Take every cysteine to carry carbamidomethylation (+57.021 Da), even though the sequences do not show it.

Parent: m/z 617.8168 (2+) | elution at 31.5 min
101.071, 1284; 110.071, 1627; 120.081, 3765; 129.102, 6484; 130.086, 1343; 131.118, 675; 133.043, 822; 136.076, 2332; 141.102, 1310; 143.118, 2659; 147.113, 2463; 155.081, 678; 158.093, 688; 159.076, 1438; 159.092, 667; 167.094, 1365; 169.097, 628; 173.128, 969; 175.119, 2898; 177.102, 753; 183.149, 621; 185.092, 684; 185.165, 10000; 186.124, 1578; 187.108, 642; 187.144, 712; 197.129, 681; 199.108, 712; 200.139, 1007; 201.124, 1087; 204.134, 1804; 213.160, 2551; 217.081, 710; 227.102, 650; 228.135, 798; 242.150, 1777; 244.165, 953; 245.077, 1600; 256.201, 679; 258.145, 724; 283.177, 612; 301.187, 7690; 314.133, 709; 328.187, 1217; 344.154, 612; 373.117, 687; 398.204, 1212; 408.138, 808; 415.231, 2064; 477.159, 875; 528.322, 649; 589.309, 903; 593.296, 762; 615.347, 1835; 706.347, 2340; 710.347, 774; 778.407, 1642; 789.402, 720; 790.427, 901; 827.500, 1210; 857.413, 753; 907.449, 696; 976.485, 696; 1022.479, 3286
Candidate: LVDEYSLNPGK [firm]
Theoretical neutral mass: 1233.6241 Da | Precursor error: -4.1 ppm | Explained intensity: 58% | Protein match: hexokinase (HK1, A0A5F5PLX4)
Identified fragments:
  147.113 y1
  204.134 y2
  301.187 y3
  415.231 y4
  615.347 y6
  778.407 y7
  907.449 y8
  1022.479 y9
  213.160 b2
  328.187 b3
  129.102 y1-18
  130.086 y1-17
  186.124 y2-18
  187.108 y2-17
  283.177 y3-18
  398.204 y4-17
  185.165 a2
  155.081 internal PG
  173.128 internal SL-28
  200.139 internal LN-28
  201.124 internal SL
  217.081 internal DE-28
  228.135 internal LN
  245.077 internal DE
  408.138 internal DEY
  136.076 Imm-Y

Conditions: The biological source of the sample is Equus caballus. Experimental condition: material: embryo (conceptus). The digestion used trypsin. Run on Q Exactive HF, fragmented with HCD.